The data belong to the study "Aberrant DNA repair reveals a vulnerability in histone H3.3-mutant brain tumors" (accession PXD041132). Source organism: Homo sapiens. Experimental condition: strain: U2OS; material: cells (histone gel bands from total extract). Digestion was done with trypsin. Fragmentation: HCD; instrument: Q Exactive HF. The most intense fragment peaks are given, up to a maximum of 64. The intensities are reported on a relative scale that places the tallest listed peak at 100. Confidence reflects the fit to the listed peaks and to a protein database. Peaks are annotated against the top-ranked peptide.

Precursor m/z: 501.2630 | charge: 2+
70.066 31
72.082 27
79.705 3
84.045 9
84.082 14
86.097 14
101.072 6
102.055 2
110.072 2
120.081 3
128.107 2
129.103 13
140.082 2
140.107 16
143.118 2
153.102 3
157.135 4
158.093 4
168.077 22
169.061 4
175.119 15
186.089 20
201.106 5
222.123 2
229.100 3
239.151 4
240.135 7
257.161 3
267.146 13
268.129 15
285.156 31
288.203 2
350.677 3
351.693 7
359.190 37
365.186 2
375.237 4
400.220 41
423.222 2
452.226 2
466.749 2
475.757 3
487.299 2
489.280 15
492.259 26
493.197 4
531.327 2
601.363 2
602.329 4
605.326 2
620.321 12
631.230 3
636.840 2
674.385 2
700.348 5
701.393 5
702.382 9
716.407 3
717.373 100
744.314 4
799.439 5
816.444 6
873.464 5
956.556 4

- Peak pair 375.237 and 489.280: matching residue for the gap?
  The separation is 114.043, consistent with asparagine (N) at residue mass 114.043.

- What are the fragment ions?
  175.119 y1+, 288.203 y2+, 375.237 y3+, 489.280 y4+, 620.321 y5+, 717.373 y6+, 359.190 y6++, 816.444 y7+, 873.464 y8+, 186.089 b2+, 285.156 b3+, 700.348 y6-NH3+, 350.677 y6-NH3++, 168.077 b2-H2O+, 169.061 b2-NH3+, 267.146 b3-H2O+, 268.129 b3-NH3+, 365.186 b4-NH3+, 101.072 a1+, 158.093 a2+, 257.161 a3+, 492.259 p-H2O++, 201.106 int PM-CO, 229.100 int PM, 70.066 immonium P, 72.082 immonium V, 84.045 immonium Q-NH3, 86.097 immonium L/I

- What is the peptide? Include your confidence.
  - QGVPMNSLR (secure)

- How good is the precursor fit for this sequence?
  Expected m/z 501.2635; deviation -0.9 ppm.

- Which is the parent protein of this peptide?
  Small ubiquitin-related modifier 1 (SUMO1, P63165), residues 55 to 63.

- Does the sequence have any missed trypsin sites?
  No site was missed.

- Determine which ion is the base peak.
  What appears at m/z 717.373 is y6+, namely the last 6 residues (PMNSLR), charge 1+.